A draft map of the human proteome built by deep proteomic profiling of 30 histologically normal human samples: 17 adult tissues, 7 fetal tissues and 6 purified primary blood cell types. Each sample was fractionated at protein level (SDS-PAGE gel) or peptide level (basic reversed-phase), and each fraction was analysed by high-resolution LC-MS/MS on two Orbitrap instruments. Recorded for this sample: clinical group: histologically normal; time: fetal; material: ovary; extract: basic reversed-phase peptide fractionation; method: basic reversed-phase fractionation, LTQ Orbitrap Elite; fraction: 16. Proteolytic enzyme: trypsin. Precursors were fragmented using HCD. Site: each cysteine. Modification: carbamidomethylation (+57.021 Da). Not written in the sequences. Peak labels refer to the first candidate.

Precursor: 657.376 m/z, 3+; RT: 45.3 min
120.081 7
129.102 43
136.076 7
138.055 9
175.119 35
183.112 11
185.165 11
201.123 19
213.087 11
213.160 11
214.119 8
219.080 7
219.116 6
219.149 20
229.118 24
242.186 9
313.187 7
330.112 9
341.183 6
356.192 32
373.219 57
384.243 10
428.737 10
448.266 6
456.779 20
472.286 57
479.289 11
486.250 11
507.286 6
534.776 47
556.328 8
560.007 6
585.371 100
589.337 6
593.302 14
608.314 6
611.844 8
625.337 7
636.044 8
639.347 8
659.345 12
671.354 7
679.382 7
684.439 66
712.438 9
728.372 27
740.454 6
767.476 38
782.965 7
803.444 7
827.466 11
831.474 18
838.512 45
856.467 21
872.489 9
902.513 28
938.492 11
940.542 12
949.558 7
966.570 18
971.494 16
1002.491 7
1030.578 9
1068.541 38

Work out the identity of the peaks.
y(1): 175.119
y(3): 373.219
y(4): 472.286
y(5): 585.371
y(6): 684.439
y(7): 831.474
y(8): 902.513
y(9): 1030.578
b(2): 229.118
b(7): 827.466
b(8): 940.542
y(3)-NH3: 356.192
y(7)-CH4SO: 767.476
y(8)-CH4SO: 838.512
y(9)-CH4SO: 966.570
a(2): 201.123
parent-CH4SO(3+): 636.044
VI-CO internal: 185.165
VI internal: 213.160
AM(ox) internal: 219.080
LK internal: 242.186
IQA internal: 313.187

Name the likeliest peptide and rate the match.
LDLKKDNIQAM(ox)VIVPTR
P(correct): 99%
Alternatives: nothing close

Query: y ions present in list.
y1, y3, y4, y5, y6, y7, y8 and y9.

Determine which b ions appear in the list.
b2, b7 and b8.

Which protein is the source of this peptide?
Probable ATP-dependent RNA helicase DDX6 (DDX6, P26196), residues 158 to 174.

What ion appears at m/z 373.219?
m/z 373.219 = y(3); the last 3 residues (PTR), charge 1+.